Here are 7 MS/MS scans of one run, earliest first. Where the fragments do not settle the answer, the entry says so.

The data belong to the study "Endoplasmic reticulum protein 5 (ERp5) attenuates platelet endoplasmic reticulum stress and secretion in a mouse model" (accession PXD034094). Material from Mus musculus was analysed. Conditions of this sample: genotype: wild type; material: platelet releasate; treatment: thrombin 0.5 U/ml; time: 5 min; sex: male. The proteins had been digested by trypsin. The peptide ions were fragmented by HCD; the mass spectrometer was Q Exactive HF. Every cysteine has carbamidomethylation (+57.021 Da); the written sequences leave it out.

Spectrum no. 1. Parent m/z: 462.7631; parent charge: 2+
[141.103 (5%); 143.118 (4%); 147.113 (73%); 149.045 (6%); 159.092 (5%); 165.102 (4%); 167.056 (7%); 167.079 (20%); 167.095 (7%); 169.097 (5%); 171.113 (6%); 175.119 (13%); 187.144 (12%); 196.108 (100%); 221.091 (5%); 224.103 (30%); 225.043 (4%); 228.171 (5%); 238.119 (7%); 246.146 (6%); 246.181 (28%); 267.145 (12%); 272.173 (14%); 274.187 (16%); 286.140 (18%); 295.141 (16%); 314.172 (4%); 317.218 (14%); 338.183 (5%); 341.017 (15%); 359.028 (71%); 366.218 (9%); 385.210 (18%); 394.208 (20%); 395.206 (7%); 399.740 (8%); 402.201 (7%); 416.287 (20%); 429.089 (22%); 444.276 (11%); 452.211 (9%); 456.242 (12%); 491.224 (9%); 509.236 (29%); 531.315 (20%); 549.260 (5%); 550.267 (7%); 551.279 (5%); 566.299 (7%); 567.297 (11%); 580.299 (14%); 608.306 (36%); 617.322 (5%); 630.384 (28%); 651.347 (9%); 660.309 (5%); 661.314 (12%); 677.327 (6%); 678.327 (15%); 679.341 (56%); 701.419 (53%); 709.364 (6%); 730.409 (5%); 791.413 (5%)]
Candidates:
1. GS(-18.01)PAVDVAVK, probability 90%
Interpreted peaks:
141.103: internal-PA-CO
143.118: internal-AV-CO
147.113: y1
169.097: internal-PA
171.113: internal-AV
196.108: a3
224.103: b3
228.171: y2-H2O
238.119: internal-S(-18.01)PA
246.181: y2
267.145: a4
286.140: internal-AVD
295.141: b4
314.172: internal-VDV
317.218: y3
385.210: internal-AVDV
394.208: b5
399.740: y8 2+
416.287: y4
491.224: b6-H2O
509.236: b6
531.315: y5
608.306: b7
630.384: y6
651.347: a8
679.341: b8
701.419: y7

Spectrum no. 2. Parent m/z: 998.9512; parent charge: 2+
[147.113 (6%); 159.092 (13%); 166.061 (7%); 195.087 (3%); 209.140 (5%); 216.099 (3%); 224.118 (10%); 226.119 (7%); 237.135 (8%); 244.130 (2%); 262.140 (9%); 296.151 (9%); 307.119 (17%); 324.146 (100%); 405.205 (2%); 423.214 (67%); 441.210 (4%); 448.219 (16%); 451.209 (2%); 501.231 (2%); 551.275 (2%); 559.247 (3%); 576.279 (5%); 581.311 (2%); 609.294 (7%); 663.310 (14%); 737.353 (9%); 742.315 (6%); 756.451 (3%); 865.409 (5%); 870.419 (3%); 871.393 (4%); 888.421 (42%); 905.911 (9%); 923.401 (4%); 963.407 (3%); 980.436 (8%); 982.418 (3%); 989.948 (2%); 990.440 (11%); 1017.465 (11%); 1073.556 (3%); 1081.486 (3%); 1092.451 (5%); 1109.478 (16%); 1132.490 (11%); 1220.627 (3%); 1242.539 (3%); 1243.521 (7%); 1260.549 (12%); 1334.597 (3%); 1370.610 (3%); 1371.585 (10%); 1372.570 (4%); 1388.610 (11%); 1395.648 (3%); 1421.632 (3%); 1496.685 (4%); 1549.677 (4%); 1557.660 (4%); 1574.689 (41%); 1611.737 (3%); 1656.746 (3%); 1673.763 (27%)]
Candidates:
1. WHVWQQDEPQSQWDK, probability 99%
Interpreted peaks:
147.113: y1
159.092: imm W
209.140: internal-HV-CO
216.099: internal-QS
226.119: internal-PQ
237.135: internal-HV
244.130: y2-H2O
262.140: y2
296.151: a2
324.146: b2
405.205: b3-H2O
423.214: b3
441.210: internal-PQSQ
448.219: y3
551.275: internal-HVWQ
559.247: y4-NH3
576.279: y4
609.294: b4
663.310: y5
737.353: b5
742.315: internal-PQSQWD
865.409: b6
870.419: y7-H2O
871.393: y7-NH3
888.421: y7
905.911: y14 2+
963.407: b7-NH3
980.436: b7
989.948: parent-H2O 2+
990.440: parent-NH3 2+
1017.465: y8
1081.486: a8
1092.451: b8-NH3
1109.478: b8
1132.490: y9
1242.539: y10-H2O
1243.521: y10-NH3
1260.549: y10
1334.597: b10
1371.585: y11-NH3
1388.610: y11
1421.632: b11
1549.677: b12
1557.660: y12-NH3
1574.689: y12
1673.763: y13

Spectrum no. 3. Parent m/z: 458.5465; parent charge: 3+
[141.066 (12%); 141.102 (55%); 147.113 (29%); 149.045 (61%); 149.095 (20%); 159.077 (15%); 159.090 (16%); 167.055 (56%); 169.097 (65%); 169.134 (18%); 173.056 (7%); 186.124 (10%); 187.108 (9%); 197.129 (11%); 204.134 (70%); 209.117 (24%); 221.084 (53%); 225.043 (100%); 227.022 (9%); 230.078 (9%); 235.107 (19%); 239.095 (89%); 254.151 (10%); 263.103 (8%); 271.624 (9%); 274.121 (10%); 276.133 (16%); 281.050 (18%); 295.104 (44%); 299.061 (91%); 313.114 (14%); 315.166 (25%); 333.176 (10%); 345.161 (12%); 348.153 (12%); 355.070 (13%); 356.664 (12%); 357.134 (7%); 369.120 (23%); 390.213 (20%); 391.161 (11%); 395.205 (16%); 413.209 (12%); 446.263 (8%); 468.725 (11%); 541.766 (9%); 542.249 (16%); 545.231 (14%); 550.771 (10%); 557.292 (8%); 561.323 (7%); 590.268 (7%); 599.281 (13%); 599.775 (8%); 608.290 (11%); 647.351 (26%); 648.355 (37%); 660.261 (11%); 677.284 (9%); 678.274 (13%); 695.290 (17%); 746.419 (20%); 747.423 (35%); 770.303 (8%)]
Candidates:
1. GTDFQLNQLEGK, carrying an aluminium ion in place of three protons (+23.958 Da) at an undetermined site, probability 90%
Interpreted peaks:
141.066: b2-H2O
147.113: y1
159.077: b2
186.124: y2-H2O
187.108: y2-NH3
204.134: y2
348.153: y6-NH3 2+
356.664: y6 2+
357.134: y3
413.209: y7 2+
468.725: y8-NH3 2+
541.766: y9-H2O 2+
542.249: y9-NH3 2+
550.771: y9 2+
599.281: y10-H2O 2+
599.775: y10-NH3 2+
608.290: y10 2+
695.290: y6-NH3

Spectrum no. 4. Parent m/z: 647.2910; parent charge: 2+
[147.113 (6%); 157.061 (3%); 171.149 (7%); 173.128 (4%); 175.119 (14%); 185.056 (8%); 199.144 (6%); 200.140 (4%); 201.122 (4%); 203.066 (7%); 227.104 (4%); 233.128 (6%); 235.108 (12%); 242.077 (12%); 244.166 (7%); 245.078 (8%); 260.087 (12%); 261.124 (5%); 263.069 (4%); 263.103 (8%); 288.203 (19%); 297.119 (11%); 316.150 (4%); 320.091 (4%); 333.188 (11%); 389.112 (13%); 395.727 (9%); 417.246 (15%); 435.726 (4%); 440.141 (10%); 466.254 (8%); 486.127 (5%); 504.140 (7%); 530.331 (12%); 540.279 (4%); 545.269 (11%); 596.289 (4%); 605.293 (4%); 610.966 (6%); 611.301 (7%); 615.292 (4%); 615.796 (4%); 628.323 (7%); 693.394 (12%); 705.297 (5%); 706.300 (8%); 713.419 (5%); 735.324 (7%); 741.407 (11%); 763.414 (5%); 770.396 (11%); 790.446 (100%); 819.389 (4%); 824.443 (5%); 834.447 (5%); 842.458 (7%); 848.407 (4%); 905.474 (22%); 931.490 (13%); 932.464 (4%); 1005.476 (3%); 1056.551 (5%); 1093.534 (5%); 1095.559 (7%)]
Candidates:
1. SD(-18.01)GM(+15.99)DPYIELR, probability 50%
2. S(-18.01)DGM(+15.99)DPYIELR, probability 35%
Interpreted peaks (top candidate):
157.061: a2
175.119: y1
185.056: b2
233.128: internal-PY-CO
242.077: b3
261.124: internal-PY
263.069: internal-M(+15.99)D
288.203: y2
320.091: internal-GM(+15.99)D
389.112: b4
395.727: y6 2+
417.246: y3
440.141: b5-CH4SO
486.127: b5-H2O
504.140: b5
530.331: y4
615.292: parent-CH4SO 2+
615.796: parent-CH4SO 2+ isotope
693.394: y5
790.446: y6
905.474: y7

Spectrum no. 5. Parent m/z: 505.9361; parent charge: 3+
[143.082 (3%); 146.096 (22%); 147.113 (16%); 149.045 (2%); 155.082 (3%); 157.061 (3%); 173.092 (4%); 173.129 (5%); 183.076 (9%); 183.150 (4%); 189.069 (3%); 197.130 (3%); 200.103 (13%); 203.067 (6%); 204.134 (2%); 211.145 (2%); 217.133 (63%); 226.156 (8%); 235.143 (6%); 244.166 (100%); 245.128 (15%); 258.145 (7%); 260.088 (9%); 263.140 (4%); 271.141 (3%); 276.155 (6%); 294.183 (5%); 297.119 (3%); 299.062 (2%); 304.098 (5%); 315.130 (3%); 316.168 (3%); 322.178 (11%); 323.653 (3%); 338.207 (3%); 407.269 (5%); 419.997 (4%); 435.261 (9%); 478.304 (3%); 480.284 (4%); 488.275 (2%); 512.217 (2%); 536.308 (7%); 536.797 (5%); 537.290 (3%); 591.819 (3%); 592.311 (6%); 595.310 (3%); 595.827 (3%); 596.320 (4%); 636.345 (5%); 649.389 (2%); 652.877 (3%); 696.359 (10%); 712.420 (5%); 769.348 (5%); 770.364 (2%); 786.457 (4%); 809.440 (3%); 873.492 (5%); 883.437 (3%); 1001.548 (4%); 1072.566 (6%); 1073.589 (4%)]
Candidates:
1. (+26.02)-AFAQAQSHIFIEK, probability 85%
Interpreted peaks:
147.113: y1
217.133: a2
245.128: b2
258.145: y2-H2O
271.141: internal-AQA
276.155: y2
316.168: b3
536.308: y4
536.797: y9 2+
591.819: y10-H2O 2+
592.311: y10-NH3 2+
636.345: y11 2+
649.389: y5
786.457: y6
873.492: y7
1001.548: y8
1072.566: y9

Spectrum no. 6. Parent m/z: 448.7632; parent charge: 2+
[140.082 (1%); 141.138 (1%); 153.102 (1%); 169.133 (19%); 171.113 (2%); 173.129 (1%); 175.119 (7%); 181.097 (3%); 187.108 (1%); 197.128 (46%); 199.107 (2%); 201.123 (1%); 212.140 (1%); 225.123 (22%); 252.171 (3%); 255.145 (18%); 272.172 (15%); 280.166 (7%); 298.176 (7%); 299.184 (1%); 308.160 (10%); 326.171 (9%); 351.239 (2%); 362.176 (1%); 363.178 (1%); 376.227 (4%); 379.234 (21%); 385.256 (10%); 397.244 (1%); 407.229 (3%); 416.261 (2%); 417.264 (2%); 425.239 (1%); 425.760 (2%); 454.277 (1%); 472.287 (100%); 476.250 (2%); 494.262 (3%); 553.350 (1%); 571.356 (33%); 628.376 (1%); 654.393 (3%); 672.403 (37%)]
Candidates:
1. (+26.02)-AVEVSLPR, probability 60%
2. (+26.02)-AVVESLPR, probability 10%
Interpreted peaks (top candidate):
169.133: a2
173.129: internal-SL-CO
175.119: y1
187.108: internal-VS
197.128: b2
201.123: internal-SL
255.145: y2-NH3
272.172: y2
298.176: a3
308.160: b3-H2O
326.171: b3
385.256: y3
397.244: a4
407.229: b4-H2O
425.239: b4
454.277: y4-H2O
472.287: y4
494.262: b5-H2O
553.350: y5-H2O
571.356: y5

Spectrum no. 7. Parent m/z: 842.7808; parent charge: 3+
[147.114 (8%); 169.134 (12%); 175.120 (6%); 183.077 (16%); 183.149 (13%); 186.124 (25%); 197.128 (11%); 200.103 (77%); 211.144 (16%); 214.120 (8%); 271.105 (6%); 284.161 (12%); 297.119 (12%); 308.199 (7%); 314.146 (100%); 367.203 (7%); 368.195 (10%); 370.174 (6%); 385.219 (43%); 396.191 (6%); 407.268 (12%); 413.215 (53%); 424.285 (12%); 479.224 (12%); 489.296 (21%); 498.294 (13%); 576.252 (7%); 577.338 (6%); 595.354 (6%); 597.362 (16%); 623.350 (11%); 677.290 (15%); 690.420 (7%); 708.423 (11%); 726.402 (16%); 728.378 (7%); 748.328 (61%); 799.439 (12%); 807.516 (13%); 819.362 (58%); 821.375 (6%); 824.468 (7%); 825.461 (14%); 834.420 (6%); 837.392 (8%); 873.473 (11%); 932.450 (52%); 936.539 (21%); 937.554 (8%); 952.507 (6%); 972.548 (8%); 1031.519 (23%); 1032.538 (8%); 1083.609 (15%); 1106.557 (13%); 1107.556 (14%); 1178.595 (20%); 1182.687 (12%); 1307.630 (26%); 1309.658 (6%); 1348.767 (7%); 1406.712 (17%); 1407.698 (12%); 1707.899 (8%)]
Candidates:
1. AQNVPLPVSTLVEFVIAATD(-18.01)CTAK, probability 75%
2. AQNVPLPVSTLVEFVIAAT(-18.01)DCTAK, probability 10%
Interpreted peaks (top candidate):
147.114: y1
169.134: internal-VP-CO
183.077: b2-NH3
183.149: internal-PL-CO
186.124: internal-NV-CO
197.128: internal-VP
200.103: b2
211.144: internal-PL
214.120: internal-NV
284.161: internal-PVS
297.119: b3-NH3
308.199: internal-PLP
314.146: b3
385.219: a4
396.191: b4-NH3
407.268: internal-VPLP
413.215: b4
479.224: y4
498.294: internal-PVSTL
576.252: y5
595.354: a6
597.362: internal-PVSTLV
623.350: b6
677.290: y6
748.328: y7
819.362: y8
932.450: y9
952.507: y18 2+
1031.519: y10
1178.595: y11
1307.630: y12
1348.767: b13
1406.712: y13